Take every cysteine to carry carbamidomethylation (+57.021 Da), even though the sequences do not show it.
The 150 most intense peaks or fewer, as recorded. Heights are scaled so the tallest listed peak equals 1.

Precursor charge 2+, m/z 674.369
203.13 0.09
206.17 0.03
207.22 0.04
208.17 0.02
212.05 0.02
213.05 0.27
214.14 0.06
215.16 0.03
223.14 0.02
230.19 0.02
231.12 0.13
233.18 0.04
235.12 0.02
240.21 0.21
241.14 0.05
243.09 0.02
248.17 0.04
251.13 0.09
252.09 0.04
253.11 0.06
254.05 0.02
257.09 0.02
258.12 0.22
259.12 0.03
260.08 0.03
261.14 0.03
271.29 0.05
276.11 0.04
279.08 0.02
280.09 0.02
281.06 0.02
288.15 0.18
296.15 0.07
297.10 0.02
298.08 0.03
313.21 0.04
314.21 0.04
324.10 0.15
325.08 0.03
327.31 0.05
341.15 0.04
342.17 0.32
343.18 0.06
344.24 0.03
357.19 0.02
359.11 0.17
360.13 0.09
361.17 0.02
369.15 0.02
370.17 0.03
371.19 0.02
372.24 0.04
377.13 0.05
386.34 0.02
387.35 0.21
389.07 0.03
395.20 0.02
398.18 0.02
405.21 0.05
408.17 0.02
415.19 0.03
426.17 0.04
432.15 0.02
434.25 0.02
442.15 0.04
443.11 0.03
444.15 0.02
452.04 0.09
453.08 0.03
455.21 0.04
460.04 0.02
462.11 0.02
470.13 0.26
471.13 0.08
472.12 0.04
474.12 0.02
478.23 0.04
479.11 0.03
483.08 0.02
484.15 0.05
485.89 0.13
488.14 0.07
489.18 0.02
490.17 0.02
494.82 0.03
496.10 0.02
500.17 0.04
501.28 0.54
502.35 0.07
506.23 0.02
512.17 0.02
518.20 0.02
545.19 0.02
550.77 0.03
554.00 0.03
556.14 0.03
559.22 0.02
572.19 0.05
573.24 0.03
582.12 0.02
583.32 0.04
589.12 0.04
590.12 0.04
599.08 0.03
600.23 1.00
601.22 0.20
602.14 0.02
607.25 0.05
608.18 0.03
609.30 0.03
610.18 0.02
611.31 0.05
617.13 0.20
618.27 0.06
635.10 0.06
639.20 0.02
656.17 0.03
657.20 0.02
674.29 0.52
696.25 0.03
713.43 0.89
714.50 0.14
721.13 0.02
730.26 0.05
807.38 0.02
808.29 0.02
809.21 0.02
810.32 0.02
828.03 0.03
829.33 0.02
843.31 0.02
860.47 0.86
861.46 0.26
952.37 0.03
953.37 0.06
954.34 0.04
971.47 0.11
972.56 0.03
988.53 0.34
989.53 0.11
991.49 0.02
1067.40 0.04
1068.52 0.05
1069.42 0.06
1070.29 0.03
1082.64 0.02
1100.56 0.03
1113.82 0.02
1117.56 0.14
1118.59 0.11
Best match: ETEQFIVNVLR (99%)
Share of listed intensity explained: 57%; Bonds covered: 8 of 10; Protein match: Uncharacterized protein YdcI (ydcI, O31489); Location: 389-399; Measured neutral mass: 1346.723 Da
Fragment matches: 600.23 y5 | 713.43 y6 | 860.47 y7 | 501.28 y4 | 988.53 y8 | 342.17 b3-H2O | 213.05 b2-H2O | 861.46 y7+i | 470.13 b4-H2O | 387.35 y3 | 601.22 y5+i | 617.13 b5-H2O | 288.15 y2 | 714.50 y6+i | 1117.56 y9 | 231.12 b2 | 971.47 y8-NH3 | 989.53 y8+i | 1118.59 y9+i | 203.13 a2 | 360.13 b3 | 488.14 b4 | 502.35 y4+i | 730.26 b6-H2O | 583.32 y5-NH3 | 1100.56 y9-NH3 | 972.56 y8-NH3+i | 370.17 y3-NH3 | 829.33 b7-H2O | 361.17 b3+i | 489.18 b4+i

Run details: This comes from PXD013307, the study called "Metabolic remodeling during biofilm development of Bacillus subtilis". Origin (species): Bacillus subtilis subsp. subtilis NCIB 3610 = ATCC 6051 = DSM 10. Experimental condition: strain: NCIB 3610; material: pellicle biofilm cells; time: 28 h. Proteins were digested with trypsin. The spectra were recorded with HCD fragmentation. MS2 resolution: low (0.5 m/z tolerance).